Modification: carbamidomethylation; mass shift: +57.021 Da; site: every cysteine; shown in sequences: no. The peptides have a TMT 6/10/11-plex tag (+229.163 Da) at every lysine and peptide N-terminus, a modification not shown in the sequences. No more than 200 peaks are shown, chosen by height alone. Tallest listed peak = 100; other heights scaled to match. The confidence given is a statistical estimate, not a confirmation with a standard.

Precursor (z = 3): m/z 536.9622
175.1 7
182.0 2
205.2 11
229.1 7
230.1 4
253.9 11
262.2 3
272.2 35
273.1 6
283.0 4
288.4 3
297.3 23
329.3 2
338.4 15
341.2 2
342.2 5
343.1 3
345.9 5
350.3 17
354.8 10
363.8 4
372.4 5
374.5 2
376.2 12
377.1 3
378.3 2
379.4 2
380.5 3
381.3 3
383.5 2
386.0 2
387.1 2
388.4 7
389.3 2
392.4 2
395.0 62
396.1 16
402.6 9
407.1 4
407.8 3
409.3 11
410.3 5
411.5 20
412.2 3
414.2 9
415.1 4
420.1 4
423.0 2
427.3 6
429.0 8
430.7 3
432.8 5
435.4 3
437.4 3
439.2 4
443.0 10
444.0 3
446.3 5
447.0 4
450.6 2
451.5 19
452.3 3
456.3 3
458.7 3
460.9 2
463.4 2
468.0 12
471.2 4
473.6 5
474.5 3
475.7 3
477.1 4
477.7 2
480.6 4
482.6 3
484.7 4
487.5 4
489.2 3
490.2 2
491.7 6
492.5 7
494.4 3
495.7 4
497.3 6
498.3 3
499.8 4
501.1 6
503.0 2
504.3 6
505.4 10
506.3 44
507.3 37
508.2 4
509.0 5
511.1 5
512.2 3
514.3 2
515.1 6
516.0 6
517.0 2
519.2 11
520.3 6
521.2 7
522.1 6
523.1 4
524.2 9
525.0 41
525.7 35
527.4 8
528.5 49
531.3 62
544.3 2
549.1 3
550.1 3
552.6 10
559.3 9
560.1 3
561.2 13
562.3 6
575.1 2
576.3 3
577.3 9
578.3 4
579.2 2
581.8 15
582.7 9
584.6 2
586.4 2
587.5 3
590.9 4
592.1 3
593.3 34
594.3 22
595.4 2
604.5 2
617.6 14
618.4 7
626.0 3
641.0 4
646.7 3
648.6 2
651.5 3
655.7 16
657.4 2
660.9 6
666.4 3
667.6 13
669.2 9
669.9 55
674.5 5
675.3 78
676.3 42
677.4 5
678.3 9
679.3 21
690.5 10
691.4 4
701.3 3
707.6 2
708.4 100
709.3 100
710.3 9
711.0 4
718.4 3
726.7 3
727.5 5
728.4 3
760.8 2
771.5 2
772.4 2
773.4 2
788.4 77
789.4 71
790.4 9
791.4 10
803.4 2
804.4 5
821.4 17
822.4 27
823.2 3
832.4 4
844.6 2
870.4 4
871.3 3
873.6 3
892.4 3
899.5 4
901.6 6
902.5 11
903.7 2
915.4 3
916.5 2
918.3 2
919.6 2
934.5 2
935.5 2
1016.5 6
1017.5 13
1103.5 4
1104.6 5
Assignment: PSFNLLDSPHPR [99%]
Mods: only the fixed ones | Calculated mass: 1607.8623 Da | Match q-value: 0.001 | Residues the ladder does not order: P1-S2
Fragment annotation: 175.1 (y1), 272.2 (y2), 409.3 (y3), 205.2 (y3++), 506.3 (y4), 253.9 (y4++), 593.3 (y5), 297.3 (y5++), 708.4 (y6), 354.8 (y6++), 821.4 (y7), 411.5 (y7++), 934.5 (y8), 468.0 (y8++), 525.0 (y9++), 350.3 (y9+++), 414.2 (b2), 561.2 (b3), 675.3 (b4), 788.4 (b5), 901.6 (b6), 451.5 (b6++), 1016.5 (b7), 552.6 (b8++), 531.3 (precursor-H2O+++), 562.3 (b3 isotope), 676.3 (b4 isotope)

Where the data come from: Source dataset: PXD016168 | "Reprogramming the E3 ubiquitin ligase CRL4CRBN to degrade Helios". Material from Homo sapiens was analysed. Digestion enzyme: trypsin. The peptide ions were fragmented by CID; the mass spectrometer was Orbitrap Fusion Lumos. The fragment scans are low resolution (about ±0.5 m/z).